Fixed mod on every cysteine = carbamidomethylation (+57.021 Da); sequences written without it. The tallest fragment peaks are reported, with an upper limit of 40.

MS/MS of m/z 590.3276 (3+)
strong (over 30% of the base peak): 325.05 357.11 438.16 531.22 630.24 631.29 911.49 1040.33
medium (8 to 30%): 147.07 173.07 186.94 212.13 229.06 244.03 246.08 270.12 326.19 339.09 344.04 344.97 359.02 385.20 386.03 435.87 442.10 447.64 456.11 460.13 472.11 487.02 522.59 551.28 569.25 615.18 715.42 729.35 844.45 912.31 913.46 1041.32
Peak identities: {"y1+": 147.07, "y2+": 246.08, "y3+": 359.02, "y4+": 460.13, "y5+": 531.22, "y6+": 630.24, "y7+": 729.35, "y8+": 844.45, "b2+": 212.13, "b3+": 325.05, "b4+": 438.16, "b5+": 551.28, "b10+": 1040.33, "y2-NH3+": 229.06, "y4-H2O+": 442.10, "y9-H2O+": 913.46, "y6+ M+1": 631.29, "b10+ M+1": 1041.32}
Ranking:
1. PNIIIDDGSDVVATLVK	very strong, 99%
Monoisotopic mass: 1767.9618 Da | Share of listed intensity explained: 60% | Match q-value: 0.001 | Protein match: Adenosylhomocysteinase (ahcY, Q111K6) | Location: 126-142 | Stretches of unproven order: P1-N2, D6-S9

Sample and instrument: The material is from Trichodesmium erythraeum IMS101. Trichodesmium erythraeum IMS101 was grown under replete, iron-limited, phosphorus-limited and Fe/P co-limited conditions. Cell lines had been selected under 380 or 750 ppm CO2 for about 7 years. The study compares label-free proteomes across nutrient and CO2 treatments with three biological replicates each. Cleaved with trypsin. Spectra were acquired on Orbitrap Fusion. Fragment m/z values are accurate only to about 0.5.